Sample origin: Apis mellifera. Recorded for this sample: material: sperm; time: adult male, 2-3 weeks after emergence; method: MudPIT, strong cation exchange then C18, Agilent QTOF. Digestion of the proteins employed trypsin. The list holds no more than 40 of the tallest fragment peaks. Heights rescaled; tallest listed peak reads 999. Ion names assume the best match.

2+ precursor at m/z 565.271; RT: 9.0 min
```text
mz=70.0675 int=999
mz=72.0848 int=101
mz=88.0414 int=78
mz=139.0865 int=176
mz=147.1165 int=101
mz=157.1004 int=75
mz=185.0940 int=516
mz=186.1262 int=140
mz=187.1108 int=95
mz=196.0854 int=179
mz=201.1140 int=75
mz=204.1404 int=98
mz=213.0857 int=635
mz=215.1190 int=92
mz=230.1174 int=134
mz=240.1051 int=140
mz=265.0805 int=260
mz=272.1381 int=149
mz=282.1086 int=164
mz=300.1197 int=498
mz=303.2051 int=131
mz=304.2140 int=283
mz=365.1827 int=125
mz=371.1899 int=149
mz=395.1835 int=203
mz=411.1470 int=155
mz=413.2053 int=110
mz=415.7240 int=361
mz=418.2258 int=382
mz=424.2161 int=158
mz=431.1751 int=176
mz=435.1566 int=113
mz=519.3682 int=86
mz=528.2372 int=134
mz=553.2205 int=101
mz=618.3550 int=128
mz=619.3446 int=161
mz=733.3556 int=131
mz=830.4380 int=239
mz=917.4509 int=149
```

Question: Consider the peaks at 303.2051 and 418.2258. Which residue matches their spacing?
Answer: Here the gap is 115.0207, a match for aspartate (D) with its residue mass of 115.0269.

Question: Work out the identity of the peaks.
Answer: P immonium 70.0675 | a1 88.0414 | y1 147.1165 | int(VG) 157.1004 | a2 185.0940 | y2-18 186.1262 | y2-17 187.1108 | y2 204.1404 | b2 213.0857 | b3-18 282.1086 | b3 300.1197 | y3 303.2051 | int(PDVT) 413.2053 | y8^2 415.7240 | y4 418.2258 | int(DVTD) 431.1751 | int(PDVTD) 528.2372 | y6 618.3550 | y7 733.3556 | y8 830.4380 | y9 917.4509

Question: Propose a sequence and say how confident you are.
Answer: DPSPDVTDVGK (99%)

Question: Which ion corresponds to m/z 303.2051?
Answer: The identity of the m/z 303.2051 peak is y3: the last 3 residues (VGK), charge 1+.